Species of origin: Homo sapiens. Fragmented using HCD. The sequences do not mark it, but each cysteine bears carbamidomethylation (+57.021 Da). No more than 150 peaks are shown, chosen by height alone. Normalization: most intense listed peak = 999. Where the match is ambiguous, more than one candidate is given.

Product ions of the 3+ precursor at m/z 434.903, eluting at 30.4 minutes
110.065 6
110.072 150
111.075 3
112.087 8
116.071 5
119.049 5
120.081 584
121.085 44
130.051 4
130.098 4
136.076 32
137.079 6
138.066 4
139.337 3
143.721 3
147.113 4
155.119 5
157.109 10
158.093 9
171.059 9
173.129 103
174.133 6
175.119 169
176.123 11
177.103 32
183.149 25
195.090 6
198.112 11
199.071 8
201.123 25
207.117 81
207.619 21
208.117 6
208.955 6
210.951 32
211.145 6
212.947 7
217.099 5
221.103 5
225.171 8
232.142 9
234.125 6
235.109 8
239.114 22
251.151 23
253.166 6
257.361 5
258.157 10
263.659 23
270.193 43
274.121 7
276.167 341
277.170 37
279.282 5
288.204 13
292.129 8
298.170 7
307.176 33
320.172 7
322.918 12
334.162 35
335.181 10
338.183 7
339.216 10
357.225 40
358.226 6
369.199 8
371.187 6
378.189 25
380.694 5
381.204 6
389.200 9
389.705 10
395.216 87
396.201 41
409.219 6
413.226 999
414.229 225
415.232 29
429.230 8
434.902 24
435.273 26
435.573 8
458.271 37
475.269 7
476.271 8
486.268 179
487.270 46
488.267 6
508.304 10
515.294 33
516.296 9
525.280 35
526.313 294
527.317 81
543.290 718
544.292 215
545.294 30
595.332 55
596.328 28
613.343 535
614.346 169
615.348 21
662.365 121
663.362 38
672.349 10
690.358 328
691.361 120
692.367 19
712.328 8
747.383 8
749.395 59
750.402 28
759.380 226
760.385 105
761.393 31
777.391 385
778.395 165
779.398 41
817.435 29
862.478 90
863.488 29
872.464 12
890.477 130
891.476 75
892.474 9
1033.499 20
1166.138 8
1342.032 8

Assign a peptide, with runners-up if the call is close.
RLSEGFSIHTR, probability 99%

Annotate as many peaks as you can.
110.07 imm(H), 111.08 imm(H)+i, 112.09 imm(R-NH3), 120.08 imm(F), 121.09 imm(F)+i, 157.11 y1-H2O, 158.09 y1-NH3, 173.13 int(LS-CO), 174.13 int(LS-CO)+i, 175.12 y1, 176.12 y1+i, 198.11 y3-H2O^2, 201.12 int(LS), 207.12 y3^2, 207.62 y3^2+i, 217.10 int(FS-H2O), 221.10 int(HT-H2O), 235.11 int(FS), 239.11 int(HT), 251.15 int(IH), 253.17 b2-NH3, 258.16 y2-H2O, 263.66 y4^2, 270.19 b2, 274.12 int(GFS-H2O), 276.17 y2, 277.17 y2+i, 292.13 int(GFS), 298.17 y5-H2O^2, 307.18 y5^2, 320.17 int(SIH-H2O), 338.18 int(SIH), 339.22 b3-H2O, 357.23 b3, 358.23 b3+i, 389.20 b7^2, 395.22 y3-H2O, 396.20 y3-NH3, 409.22 y7^2, 413.23 y3, 414.23 y3+i, 415.23 y3+2i, 429.23 p-NH3^3, 434.90 p^3, 458.27 a4, 486.27 b4, 487.27 b4+i, 508.30 y4-H2O, 515.29 a5, 516.30 a5+i, 525.28 b5-H2O, 526.31 y4, 527.32 y4+i, 543.29 b5, 544.29 b5+i, 545.29 b5+2i, 595.33 y5-H2O, 613.34 y5, 614.35 y5+i, 615.35 y5+2i, 662.37 a6, 672.35 b6-H2O, 690.36 b6, 691.36 b6+i, 692.37 b6+2i, 749.40 a7, 750.40 a7+i, 759.38 b7-H2O, 760.39 b7-H2O+i, 761.39 b7-H2O+2i, 777.39 b7, 778.40 b7+i, 779.40 b7+2i, 817.44 y7, 862.48 a8, 863.49 a8+i, 872.46 b8-H2O, 890.48 b8, 891.48 b8+i, 892.47 b8+2i

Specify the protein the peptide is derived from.
Proteasome subunit beta type-1 (PSMB1, P20618), residues 56 to 66.